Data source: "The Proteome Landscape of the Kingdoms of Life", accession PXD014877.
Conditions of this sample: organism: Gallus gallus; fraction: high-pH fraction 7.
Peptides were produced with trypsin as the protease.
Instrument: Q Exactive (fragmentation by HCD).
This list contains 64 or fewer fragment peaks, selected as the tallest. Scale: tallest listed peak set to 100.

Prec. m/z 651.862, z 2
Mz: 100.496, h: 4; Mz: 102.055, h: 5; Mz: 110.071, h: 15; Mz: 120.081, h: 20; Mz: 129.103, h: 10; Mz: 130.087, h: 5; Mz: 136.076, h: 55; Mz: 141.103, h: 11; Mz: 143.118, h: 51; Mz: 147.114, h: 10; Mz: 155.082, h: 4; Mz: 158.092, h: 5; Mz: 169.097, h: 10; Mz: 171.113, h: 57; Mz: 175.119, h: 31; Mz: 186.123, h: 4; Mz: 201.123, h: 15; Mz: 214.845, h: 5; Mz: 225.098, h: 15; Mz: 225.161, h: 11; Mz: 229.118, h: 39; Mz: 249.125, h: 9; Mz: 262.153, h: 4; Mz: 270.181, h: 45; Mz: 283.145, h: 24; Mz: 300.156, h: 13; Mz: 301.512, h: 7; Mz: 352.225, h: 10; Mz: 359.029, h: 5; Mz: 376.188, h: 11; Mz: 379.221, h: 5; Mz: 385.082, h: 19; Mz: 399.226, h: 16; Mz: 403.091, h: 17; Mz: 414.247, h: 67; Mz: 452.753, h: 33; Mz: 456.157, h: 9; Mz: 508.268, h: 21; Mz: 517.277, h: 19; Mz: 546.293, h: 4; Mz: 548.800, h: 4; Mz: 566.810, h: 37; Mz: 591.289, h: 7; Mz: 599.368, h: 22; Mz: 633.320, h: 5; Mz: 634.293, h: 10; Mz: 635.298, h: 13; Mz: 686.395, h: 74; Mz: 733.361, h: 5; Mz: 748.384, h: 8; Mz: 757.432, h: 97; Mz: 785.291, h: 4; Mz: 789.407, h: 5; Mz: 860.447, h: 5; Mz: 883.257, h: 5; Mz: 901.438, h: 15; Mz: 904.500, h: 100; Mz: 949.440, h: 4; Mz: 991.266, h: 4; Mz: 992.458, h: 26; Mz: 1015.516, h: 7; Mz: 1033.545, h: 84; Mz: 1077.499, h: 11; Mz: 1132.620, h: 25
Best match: GIVEFASK(cam)PAAR
Estimated confidence: 0.90
PTMs: carbamidomethylation on K8; Elemental formula: C58H95N17O17; Calculated monoisotopic mass: 1301.7092 Da; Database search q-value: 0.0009
What each peak is:
* 904.500 = y8
* 757.432 = y7
* 1033.545 = y9
* 686.395 = y6
* 414.247 = y4
* 171.113 = b2
* 143.118 = a2
* 270.181 = b3
* 229.118 = int. VE
* 566.810 = y10++
* 452.753 = y8++
* 175.119 = y1
* 1132.620 = y10
* 599.368 = y5
* 508.268 = y9-H2O++
* 120.081 = imm(F)
* 517.277 = y9++
* 399.226 = b4
* 201.123 = int. VE-CO
* 141.103 = int. PA-CO
* 376.188 = int. VEF
* 169.097 = int. PA
* 102.055 = imm(E)
* 158.092 = y1-NH3
* 379.221 = y7++
* 546.293 = b5